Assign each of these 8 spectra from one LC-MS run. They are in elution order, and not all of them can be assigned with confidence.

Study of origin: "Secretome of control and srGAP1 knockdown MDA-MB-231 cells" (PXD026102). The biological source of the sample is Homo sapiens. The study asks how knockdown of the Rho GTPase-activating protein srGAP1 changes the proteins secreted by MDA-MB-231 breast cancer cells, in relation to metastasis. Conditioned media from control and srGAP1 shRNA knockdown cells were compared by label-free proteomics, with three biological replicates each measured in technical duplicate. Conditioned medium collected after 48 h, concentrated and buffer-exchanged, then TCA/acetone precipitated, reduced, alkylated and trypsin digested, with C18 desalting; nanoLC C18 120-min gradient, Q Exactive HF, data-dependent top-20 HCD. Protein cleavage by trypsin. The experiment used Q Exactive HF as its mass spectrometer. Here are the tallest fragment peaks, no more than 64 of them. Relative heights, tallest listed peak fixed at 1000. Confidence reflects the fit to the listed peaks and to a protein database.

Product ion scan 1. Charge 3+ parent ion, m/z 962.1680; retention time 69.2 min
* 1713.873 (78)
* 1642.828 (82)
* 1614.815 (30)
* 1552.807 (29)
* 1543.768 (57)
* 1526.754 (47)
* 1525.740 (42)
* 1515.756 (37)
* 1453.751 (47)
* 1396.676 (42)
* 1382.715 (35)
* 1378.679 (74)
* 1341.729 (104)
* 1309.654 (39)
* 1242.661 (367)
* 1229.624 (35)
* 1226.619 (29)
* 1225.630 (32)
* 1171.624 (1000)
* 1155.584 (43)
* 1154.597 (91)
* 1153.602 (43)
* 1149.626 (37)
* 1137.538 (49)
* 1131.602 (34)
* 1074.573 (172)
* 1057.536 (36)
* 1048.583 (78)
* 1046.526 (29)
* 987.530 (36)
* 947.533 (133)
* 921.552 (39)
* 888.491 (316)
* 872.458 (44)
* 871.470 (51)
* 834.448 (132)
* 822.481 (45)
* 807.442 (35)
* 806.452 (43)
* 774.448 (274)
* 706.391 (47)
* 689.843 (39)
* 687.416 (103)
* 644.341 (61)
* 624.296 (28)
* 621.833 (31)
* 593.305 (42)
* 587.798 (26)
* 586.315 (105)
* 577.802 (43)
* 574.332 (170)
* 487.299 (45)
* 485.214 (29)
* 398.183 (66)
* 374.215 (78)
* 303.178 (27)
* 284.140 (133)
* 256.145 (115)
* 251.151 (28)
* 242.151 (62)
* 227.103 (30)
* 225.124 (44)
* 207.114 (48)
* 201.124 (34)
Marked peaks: 303.178: y2 +QR, 374.215: y3 +A, 487.299: y4 +L, 574.332: y5 +S, 687.416: y6 +L, 774.448: y7 +S, 888.491: y8 +N, 1074.573: y9 +W, 1171.624: y10 +P, 586.315: y10++, 1242.661: y11 +A, 621.833: y11++, 1341.729: y12 +V, 242.151: b2 +LQ, 834.448: b7, 947.533: b8 +I, 1048.583: b9 +T, 1149.626: b10 +T, 1309.654: b11 +C[+57.0215], 1543.768: b13 +SF, 1642.828: b14 +V, 1713.873: b15 +A, 871.470: y8-NH3, 1057.536: y9-NH3, 1153.602: y10-H2O, 1154.597: y10-NH3, 577.802: y10-NH3++, 1225.630: y11-NH3, 225.124: b2-NH3, 1378.679: b12-H2O, 689.843: b12-H2O++, 1525.740: b13-H2O, 806.452: a7, 1515.756: a13, 201.124: internal SL, 256.145: internal PW-CO, 284.140: internal PW, 398.183: internal PWN, 485.214: internal PWNS, 1526.754: b13-H2O M+1
Candidate sequences:
#1 LQDGLLH[+57.0215]ITTC[+57.0215]SFVAPWNSLSLAQR	60%
#2 LQD[+57.0215]GLLHITTC[+57.0215]SFVAPWNSLSLAQR	15%
Too few site-determining ions to place the modification firmly.

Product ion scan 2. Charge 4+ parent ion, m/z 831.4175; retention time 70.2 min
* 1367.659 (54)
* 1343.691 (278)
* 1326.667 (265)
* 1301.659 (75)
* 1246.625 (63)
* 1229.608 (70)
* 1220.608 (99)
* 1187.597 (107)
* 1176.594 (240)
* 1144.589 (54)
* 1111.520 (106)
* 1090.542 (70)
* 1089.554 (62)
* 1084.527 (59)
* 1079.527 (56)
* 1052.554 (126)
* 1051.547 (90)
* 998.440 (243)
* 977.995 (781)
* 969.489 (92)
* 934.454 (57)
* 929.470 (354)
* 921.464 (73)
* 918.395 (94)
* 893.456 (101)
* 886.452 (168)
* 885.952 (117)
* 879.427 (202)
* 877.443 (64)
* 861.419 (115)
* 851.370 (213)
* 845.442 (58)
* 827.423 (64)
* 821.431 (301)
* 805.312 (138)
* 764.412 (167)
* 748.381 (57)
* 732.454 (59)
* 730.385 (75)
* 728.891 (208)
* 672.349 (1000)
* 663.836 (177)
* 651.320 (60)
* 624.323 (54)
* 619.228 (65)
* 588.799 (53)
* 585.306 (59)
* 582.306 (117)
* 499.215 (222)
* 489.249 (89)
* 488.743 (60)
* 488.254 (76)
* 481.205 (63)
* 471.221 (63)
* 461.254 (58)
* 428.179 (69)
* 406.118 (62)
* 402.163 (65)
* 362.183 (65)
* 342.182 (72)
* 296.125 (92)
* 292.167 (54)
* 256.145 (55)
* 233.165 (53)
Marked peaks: 582.306: y4, 1246.625: y9, 1343.691: y10 +P, 672.349: y10++, 728.891: y11++ +I, 764.412: y12++ +A, 821.431: y13++ +N, 885.952: y14++ +E, 929.470: y15++ +S, 977.995: y16++ +P, 748.381: b6, 879.427: b7 +M, 488.743: b8++ +P, 1220.608: b10 +PF, 1367.659: b11 +F, 1229.608: y9-NH3, 1326.667: y10-NH3, 663.836: y10-NH3++, 877.443: y14-NH3++, 969.489: y16-NH3++, 730.385: b6-H2O, 861.419: b7-H2O, 292.167: internal YK, 342.182: internal PPF, 402.163: internal SENA, 428.179: internal PSEN, 488.254: internal KIDM, 489.249: internal PPFF, 499.215: internal PSENA, 886.452: y14++ M+1
Candidate sequences:
#1 EVYKIDMPPFFPSENAIPPTFYRPYFR as its M+1 isotope	99%
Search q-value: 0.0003

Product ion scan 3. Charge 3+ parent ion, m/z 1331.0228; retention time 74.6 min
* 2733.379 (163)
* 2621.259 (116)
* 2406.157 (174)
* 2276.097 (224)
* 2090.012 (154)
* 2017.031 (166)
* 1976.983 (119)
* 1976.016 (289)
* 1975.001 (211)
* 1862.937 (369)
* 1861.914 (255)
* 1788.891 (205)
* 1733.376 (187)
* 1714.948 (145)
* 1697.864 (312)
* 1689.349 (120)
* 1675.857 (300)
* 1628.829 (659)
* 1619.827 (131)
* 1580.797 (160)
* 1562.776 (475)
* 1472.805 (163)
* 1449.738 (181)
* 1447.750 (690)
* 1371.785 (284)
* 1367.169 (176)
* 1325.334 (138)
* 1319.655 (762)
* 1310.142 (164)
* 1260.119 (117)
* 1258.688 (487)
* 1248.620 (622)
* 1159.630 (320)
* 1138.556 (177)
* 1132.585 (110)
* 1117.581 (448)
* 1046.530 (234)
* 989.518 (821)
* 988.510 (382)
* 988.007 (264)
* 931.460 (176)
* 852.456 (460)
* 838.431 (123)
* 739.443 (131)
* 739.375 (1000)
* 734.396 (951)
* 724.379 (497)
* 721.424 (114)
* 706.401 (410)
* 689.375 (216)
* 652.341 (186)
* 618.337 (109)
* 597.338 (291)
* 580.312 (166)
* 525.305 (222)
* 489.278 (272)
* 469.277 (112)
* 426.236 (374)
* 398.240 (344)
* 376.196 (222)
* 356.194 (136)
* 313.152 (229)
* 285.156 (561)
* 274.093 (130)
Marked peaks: 376.196: y3 +NSR, 489.278: y4 +L, 652.341: y5 +Y, 739.375: y6 +S, 852.456: y7 +I, 989.518: y8 +H, 1117.581: y9 +Q, 1248.620: y10 +M, 1319.655: y11 +A, 1447.750: y12 +K, 724.379: y12++, 1562.776: y13 +D, 1675.857: y14 +L, 838.431: y14++, 1861.914: y16 +GE, 931.460: y16++, 1975.001: y17 +L, 988.007: y17++, 2090.012: y18 +D, 2276.097: y20 +GE, 1138.556: y20++, 1310.142: y23++ +TLE, 1628.829: y29++, 285.156: b3 +GVQ, 398.240: b4 +I, 597.338: b6 +QA, 734.396: b7 +H, 1046.530: b10 +PSQ, 1159.630: b11 +L, 580.312: b11++, 1258.688: b12 +V, 1371.785: b13 +L, 1472.805: b14 +T, 1714.948: b16 +LE, 1619.827: y29-H2O++, 706.401: a7, 313.152: internal PSQ, 426.236: internal PSQL, 469.277: internal VQIQ, 525.305: internal PSQLV, 988.510: y17++ M+1, 1976.016: y17 M+1
Candidate sequences:
#1 GVQIQAHPSQLVLTLEGEDLGELDKAMQHISYLNSR as its M+1 isotope	99%
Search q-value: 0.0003

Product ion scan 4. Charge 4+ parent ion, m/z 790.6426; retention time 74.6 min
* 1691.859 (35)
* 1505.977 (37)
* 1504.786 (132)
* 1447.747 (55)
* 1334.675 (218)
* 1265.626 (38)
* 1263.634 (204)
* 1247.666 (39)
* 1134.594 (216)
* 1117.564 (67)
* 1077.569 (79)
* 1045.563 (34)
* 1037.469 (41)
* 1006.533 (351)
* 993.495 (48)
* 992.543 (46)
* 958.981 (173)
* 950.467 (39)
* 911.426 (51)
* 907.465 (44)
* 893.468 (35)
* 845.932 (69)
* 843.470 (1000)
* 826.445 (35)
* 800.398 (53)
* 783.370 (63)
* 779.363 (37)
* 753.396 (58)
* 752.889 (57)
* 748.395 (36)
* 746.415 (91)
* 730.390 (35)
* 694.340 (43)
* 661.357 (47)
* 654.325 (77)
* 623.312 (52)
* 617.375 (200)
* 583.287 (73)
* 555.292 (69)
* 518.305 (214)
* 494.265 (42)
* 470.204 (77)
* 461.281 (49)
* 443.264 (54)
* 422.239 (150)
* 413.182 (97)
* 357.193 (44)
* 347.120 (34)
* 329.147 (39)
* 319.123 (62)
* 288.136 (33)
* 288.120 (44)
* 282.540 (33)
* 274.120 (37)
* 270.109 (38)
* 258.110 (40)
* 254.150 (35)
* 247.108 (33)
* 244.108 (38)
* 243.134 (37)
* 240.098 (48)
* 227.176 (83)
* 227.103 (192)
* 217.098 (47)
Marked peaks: 518.305: y5, 617.375: y6 +V, 746.415: y7 +E, 843.470: y8 +P, 422.239: y8++, 1006.533: y9 +Y, 1134.594: y10 +Q, 1263.634: y11 +E, 1334.675: y12 +A, 1447.747: y13 +L, 1504.786: y14 +G, 752.889: y14++, 845.932: y15++ +W, 958.981: y17++ +PE, 227.176: b2 +LL, 461.281: b4 +FS, 661.357: b6 +AE, 748.395: b7 +S, 826.445: y8-NH3, 1117.564: y10-NH3, 623.312: y11-H2O++, 950.467: y17-NH3++, 443.264: b4-H2O, 1037.469: b9-H2O, 227.103: internal PE, 240.098: internal EQ-H2O, 244.108: internal WG, 258.110: internal EQ, 270.109: internal SAE-H2O, 288.120: internal SAE, 319.123: internal C[+57.0215]W-CO, 329.147: internal AEQ, 347.120: internal C[+57.0215]W, 357.193: internal WGL, 413.182: internal WPE, 470.204: internal PEWG, 583.287: internal PEWGL, 654.325: internal PEWGLA, 753.396: y14++ M+1
Candidate sequences:
#1 LLFSAESFC[+57.0215]WPEWGLAEQYPEVGTGKR as its M+2 isotope	99%
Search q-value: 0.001

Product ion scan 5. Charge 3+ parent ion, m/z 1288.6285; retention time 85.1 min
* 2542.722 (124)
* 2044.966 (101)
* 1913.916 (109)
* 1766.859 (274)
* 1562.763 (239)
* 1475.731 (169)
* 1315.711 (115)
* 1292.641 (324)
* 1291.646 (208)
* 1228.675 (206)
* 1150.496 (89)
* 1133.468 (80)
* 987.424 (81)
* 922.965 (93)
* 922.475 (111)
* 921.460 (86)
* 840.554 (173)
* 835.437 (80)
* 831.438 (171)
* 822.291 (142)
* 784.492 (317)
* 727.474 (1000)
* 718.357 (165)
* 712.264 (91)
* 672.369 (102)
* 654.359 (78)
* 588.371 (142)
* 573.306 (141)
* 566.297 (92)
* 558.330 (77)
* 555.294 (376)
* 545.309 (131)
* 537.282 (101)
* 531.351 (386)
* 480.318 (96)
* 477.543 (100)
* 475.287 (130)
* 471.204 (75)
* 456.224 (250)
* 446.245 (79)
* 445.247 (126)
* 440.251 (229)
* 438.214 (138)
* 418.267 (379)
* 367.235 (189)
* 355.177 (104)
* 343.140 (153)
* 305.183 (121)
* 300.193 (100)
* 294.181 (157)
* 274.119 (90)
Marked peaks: 418.267: y4, 531.351: y5 +L, 727.474: y7 +PV, 840.554: y8 +L, 1228.675: y11 +SDE[+57.0215], 1315.711: y12 +S, 1475.731: y13 +C[+57.0215], 1562.763: y14 +S, 1766.859: y16 +GF, 573.306: b5, 672.369: b6 +V, 835.437: b7 +Y, 355.177: b3-H2O, 555.294: b5-H2O, 654.359: b6-H2O, 545.309: a5, 274.119: internal SW, 300.193: internal SLV, 367.235: internal PVLG, 440.251: internal PTIQ, 480.318: internal PVLGL
Candidate sequences:
#1 VSWSLVYLPTIQSC[+57.0215]WNYGFSC[+57.0215]SSDE[+57.0215]LPVLGLTK	20%
#2 VSWSLVYLPTIQSC[+57.0215]WNYGFSC[+57.0215]SSD[+57.0215]ELPVLGLTK	20%
Too few site-determining ions to place the modification firmly.

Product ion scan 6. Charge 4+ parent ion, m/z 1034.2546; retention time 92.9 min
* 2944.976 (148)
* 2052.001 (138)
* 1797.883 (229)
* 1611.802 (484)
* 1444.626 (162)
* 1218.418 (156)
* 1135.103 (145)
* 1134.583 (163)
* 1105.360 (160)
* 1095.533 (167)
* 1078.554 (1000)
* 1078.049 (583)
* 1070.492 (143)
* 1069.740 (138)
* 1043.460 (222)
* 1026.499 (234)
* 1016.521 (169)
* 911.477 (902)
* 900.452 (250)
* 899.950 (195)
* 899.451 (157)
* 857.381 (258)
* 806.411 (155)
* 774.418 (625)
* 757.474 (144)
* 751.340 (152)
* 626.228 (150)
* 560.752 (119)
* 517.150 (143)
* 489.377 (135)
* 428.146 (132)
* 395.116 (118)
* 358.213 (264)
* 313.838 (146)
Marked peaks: 774.418: y6, 911.477: y7 +H, 1026.499: y8 +D, 1611.802: y14, 806.411: y14++, 1797.883: y15 +W, 899.451: y15++, 1078.049: y18++ +PFI, 1134.583: y19++ +L, 857.381: b9, 1043.460: b10 +W, 358.213: internal FLP, 899.950: y15++ M+1, 900.452: y15++ M+2, 1078.554: y18++ M+1
Candidate sequences:
#1 MEPAGSQGVWGLDDFQFLPFIWGSSQLIDHPYLEPR as its M+1 isotope	80%
#2 MEPAGSQGVWGLDDFQ[+0.9840]FLPFIWGSSQLIDHPYLEPR	10%
Deamidation and a 13C precursor both add about 1 Da.

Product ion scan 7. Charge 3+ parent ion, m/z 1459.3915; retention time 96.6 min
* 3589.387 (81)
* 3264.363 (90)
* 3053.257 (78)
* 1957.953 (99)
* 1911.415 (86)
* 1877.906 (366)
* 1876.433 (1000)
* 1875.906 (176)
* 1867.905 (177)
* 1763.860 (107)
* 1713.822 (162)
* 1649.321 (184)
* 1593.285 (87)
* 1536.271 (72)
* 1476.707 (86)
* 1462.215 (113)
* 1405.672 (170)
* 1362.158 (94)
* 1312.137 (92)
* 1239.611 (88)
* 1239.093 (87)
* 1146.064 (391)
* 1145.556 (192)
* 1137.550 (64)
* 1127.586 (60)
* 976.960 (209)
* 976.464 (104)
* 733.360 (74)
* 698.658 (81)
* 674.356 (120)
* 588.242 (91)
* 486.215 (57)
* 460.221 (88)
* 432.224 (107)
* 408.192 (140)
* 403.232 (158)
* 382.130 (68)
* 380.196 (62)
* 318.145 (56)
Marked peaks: 403.232: y3 +EVR, 674.356: y5 +RD, 976.960: y17++, 1146.064: y20++ +PQL, 1239.093: y21++ +W, 1362.158: y23++ +VF, 1405.672: y24++ +S, 1462.215: y25++ +I, 1649.321: y28++ +LNF, 1713.822: y29++ +E, 1876.433: y32++ +PEV, 1957.953: y33++ +Y, 460.221: b4, 1137.550: y20-NH3++, 1867.905: y32-NH3++, 432.224: a4, 408.192: internal PFY, 733.360: internal PFYPEV
Candidate sequences:
#1 TNPFYPEVELNFISVFWPQLPN[+0.9840]GLEAAYEFADRDEVR as its M+2 isotope	85%

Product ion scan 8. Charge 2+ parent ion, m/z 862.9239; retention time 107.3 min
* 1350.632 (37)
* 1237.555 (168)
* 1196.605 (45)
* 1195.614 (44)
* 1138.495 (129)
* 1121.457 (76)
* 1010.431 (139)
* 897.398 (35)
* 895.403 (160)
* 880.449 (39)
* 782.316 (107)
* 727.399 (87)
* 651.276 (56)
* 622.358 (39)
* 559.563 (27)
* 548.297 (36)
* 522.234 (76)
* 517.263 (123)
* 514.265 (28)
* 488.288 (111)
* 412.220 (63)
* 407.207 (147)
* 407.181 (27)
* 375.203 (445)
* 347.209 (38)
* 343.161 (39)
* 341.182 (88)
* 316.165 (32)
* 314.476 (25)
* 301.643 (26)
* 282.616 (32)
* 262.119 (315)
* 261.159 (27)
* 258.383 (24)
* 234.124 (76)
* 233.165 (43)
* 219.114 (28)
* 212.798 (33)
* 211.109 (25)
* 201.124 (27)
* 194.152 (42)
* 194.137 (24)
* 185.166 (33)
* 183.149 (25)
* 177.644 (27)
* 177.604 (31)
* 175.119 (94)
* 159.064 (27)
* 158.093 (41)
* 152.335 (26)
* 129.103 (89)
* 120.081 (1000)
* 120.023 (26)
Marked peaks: 175.119: y1 +R, 407.207: y3 +TM, 522.234: y4 +D, 651.276: y5 +E, 782.316: y6 +M, 895.403: y7 +I, 1010.431: y8 +D, 1138.495: y9 +Q, 1237.555: y10 +V, 1350.632: y11 +L, 262.119: b2 +[+43.0058]-AF, 375.203: b3 +L, 488.288: b4 +L, 158.093: y1-NH3, 1121.457: y9-NH3, 234.124: a2, 347.209: a3, 233.165: internal FL-CO, 261.159: internal FL, 343.161: internal VQD, 120.081: immonium F
Candidate sequences:
#1 [+43.0058]-AFLLVQDIMEDTMR	85%
Precursor mass error: +3.4 ppm; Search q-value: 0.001